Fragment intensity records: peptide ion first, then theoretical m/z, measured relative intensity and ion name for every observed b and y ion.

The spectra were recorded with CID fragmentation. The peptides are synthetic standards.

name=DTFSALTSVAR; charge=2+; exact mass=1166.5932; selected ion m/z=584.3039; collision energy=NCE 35
175.12 [3.92] y(1)
217.08 [7.39] b(2)
246.16 [19.07] y(2)
345.22 [30.05] y(3)
359.22 [0.34] y(7)++
364.15 [6.23] b(3)
402.73 [0.76] y(8)++
432.26 [79.64] y(4)
451.18 [17.14] b(4)
476.27 [52.10] y(9)++
522.22 [23.27] b(5)
526.79 [1.29] y(10)++
533.30 [100.00] y(5)
635.30 [46.63] b(6)
646.39 [98.05] y(6)
717.43 [36.40] y(7)
736.35 [39.58] b(7)
804.46 [49.63] y(8)
823.38 [9.42] b(8)
922.45 [5.30] b(9)
951.53 [20.45] y(9)
993.49 [7.52] b(10)
1052.57 [0.03] y(10)
$$$$

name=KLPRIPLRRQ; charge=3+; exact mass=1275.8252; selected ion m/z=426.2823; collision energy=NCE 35
147.08 [17.05] y(1)
152.09 [1.17] y(2)++
170.12 [0.73] b(3)++
230.14 [1.45] y(3)++
242.19 [15.23] b(2)
248.17 [1.77] b(4)++
303.18 [16.84] y(2)
335.21 [4.11] y(5)++
339.24 [4.06] b(3)
353.24 [5.09] b(6)++
391.75 [14.38] y(6)++
459.28 [11.15] y(3)
469.80 [4.37] y(7)++
487.83 [43.51] b(8)++
495.34 [14.10] b(4)
518.33 [100.00] y(8)++
572.36 [2.37] y(4)
574.87 [92.84] y(9)++
608.42 [5.37] b(5)
669.42 [1.70] y(5)
705.48 [3.41] b(6)
782.50 [1.11] y(6)
818.56 [1.18] b(7)
974.66 [1.96] b(8)
$$$$

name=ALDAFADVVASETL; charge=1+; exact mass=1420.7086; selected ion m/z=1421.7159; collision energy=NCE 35
449.22 [0.06] y(4)
518.26 [1.13] b(5)
520.26 [1.36] y(5)
589.30 [1.55] b(6)
619.33 [4.23] y(6)
704.33 [5.92] b(7)
718.40 [6.82] y(7)
803.39 [35.84] b(8)
833.43 [2.20] y(8)
902.46 [79.00] b(9)
904.46 [4.89] y(9)
973.50 [67.63] b(10)
1051.53 [2.08] y(10)
1060.53 [29.42] b(11)
1122.57 [2.11] y(11)
1189.57 [46.83] b(12)
1237.59 [1.11] y(12)
1290.62 [100.00] b(13)
1350.68 [0.41] y(13)
$$$$

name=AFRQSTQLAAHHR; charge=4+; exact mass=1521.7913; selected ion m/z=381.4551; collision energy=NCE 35
150.42 [0.05] y(3)+++
156.59 [2.77] y(2)++
174.10 [0.25] y(4)+++
175.12 [5.36] y(1)
188.11 [0.35] b(3)++
219.11 [6.19] b(2)
225.12 [4.27] y(3)++
235.47 [1.41] y(6)+++
252.14 [7.69] b(4)++
260.64 [2.67] y(4)++
278.16 [7.75] y(7)+++
296.16 [14.55] y(5)++
311.84 [11.55] y(8)+++
312.18 [11.55] y(2)
340.85 [2.65] y(9)+++
346.18 [22.67] b(6)++
352.70 [66.11] y(6)++
375.21 [19.63] b(3)
404.55 [2.74] b(11)+++
410.21 [9.40] b(7)++
416.73 [55.57] y(7)++
435.57 [100.00] y(11)+++
449.24 [4.49] y(3)
450.23 [7.13] b(12)+++
467.25 [28.81] y(8)++
484.59 [47.83] y(12)+++
502.27 [3.32] b(9)++
503.27 [6.52] b(4)
510.77 [8.96] y(9)++
520.27 [4.66] y(4)
537.79 [0.28] b(10)++
574.80 [0.81] y(10)++
590.30 [3.92] b(5)
591.31 [4.45] y(5)
606.32 [1.27] b(11)++
691.35 [1.78] b(6)
704.40 [0.41] y(6)
726.38 [0.05] y(12)++
819.41 [0.57] b(7)
832.45 [0.02] y(7)
932.49 [0.07] b(8)
$$$$

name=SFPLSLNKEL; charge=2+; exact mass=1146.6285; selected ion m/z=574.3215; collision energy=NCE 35
235.11 [5.56] b(2)
261.14 [1.08] y(2)
332.16 [1.55] b(3)
352.20 [0.06] y(6)++
389.24 [1.13] y(3)
444.25 [0.68] b(8)++
445.24 [2.76] b(4)
457.27 [100.00] y(8)++
503.28 [2.90] y(4)
508.77 [28.74] b(9)++
532.28 [1.31] b(5)
616.37 [2.60] y(5)
645.36 [1.19] b(6)
703.40 [7.92] y(6)
759.40 [0.94] b(7)
816.48 [1.83] y(7)
887.50 [3.61] b(8)
913.54 [18.16] y(8)
1016.54 [9.03] b(9)
1060.60 [0.03] y(9)
$$$$